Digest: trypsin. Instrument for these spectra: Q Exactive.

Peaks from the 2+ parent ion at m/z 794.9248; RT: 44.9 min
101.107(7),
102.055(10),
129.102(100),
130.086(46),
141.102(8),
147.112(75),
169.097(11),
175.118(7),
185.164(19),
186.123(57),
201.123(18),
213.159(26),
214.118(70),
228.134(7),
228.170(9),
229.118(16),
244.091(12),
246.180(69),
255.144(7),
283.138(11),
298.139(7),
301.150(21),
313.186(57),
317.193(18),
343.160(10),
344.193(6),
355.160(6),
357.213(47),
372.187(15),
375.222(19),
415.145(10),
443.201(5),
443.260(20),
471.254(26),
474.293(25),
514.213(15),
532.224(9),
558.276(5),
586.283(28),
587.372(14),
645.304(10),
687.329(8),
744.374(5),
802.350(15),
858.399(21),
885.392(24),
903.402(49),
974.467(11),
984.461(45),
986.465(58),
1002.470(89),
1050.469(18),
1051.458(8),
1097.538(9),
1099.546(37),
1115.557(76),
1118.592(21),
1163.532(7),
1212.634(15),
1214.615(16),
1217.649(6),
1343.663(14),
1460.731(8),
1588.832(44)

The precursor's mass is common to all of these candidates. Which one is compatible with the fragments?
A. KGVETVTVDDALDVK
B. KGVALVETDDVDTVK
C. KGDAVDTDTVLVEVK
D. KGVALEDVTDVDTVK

C
Matched b and y ion counts: 8 for A, 5 for B, 21 for C and 5 for D.

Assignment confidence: near certain, 99%
Peak annotations:
101.107 a(1)
102.055 imm. E
129.102 y(1)-H2O
130.086 y(1)-NH3
147.112 y(1)
169.097 b(2)-NH3
185.164 int. VL-CO
186.123 b(2)
201.123 int. TV
213.159 int. VL
228.170 y(2)-H2O
229.118 int. VE
244.091 int. GDA
246.180 y(2)
283.138 b(3)-H2O
301.150 b(3)
343.160 int. GDAV
344.193 a(4)
355.160 b(4)-NH3
357.213 y(3)-H2O
372.187 b(4)
375.222 y(3)
443.201 b(9)-H2O++
443.260 a(5)
471.254 b(5)
474.293 y(4)
558.276 b(11)++
586.283 b(6)
587.372 y(5)
687.329 b(7)
802.350 b(8)
885.392 b(9)-H2O
903.402 b(9)
984.461 b(10)-H2O
1002.470 b(10)
1097.538 b(11)-H2O
1115.557 b(11)
1118.592 y(10)
1214.615 b(12)
1217.649 y(11)
1343.663 b(13)
1460.731 y(14)
1588.832 p